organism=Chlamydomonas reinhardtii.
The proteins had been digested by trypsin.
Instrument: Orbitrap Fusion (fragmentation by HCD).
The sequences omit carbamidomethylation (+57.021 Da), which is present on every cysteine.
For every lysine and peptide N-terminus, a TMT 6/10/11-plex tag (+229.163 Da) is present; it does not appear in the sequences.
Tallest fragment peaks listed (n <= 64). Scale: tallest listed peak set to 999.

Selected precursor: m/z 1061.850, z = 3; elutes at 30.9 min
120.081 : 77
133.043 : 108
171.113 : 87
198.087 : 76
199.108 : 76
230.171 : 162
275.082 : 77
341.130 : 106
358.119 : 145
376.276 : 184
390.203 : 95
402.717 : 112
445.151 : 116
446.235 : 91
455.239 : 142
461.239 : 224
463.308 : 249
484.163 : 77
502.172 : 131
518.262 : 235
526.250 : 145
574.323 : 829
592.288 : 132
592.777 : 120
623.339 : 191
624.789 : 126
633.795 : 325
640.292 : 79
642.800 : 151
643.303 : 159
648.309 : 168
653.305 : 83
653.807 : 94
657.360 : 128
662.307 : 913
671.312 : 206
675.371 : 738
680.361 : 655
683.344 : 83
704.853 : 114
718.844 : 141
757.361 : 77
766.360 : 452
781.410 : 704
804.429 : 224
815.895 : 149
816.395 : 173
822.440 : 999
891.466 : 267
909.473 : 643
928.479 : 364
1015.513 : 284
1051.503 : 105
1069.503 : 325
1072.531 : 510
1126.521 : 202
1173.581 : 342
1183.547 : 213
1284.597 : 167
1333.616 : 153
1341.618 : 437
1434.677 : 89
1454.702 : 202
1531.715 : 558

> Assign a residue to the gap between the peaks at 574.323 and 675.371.
The separation is 101.048, consistent with threonine (T) at residue mass 101.048.

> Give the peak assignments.
376.276,y1 +K
463.308,y2 +S
623.339,y3 +C
680.361,y4 +G
781.410,y5 +T
928.479,y6 +F
1015.513,y7 +S
1072.531,y8 +G
1173.581,y9 +T
1333.616,y10 +C
1531.715,y12 +PT
766.360,y12²⁺
815.895,y13²⁺ +V
390.203,b1 +C
461.239,b2 +A
574.323,b3 +I
675.371,b4 +T
822.440,b5 +F
909.473,b6 +S
1069.503,b7 +C
1126.521,b8 +G
1183.547,b9 +G
1284.597,b10 +T
1341.618,b11 +G
1454.702,b12 +L
757.361,y12-H2O²⁺
657.360,b4-H2O
804.429,b5-H2O
891.466,b6-H2O
1051.503,b7-H2O
171.113,GL internal
199.108,PT internal
275.082,CGG internal
120.081,imm. F
133.043,imm. C(cam)
230.171,whole tag
816.395,y13²⁺ iso1

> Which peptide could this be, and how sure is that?
CAITFSCGGTGLVVPTCTGSFTGCSK
Reliability: 0.99

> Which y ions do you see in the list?
y1, y2, y3, y4, y5, y6, y7, y8, y9, y10, y12 and y13.

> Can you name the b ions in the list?
b1, b2, b3, b4, b5, b6, b7, b8, b9, b10, b11 and b12.

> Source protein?
Uncharacterized protein (CHLRE_09g392867v5, A0A2K3DCH9), residues 2118 to 2143.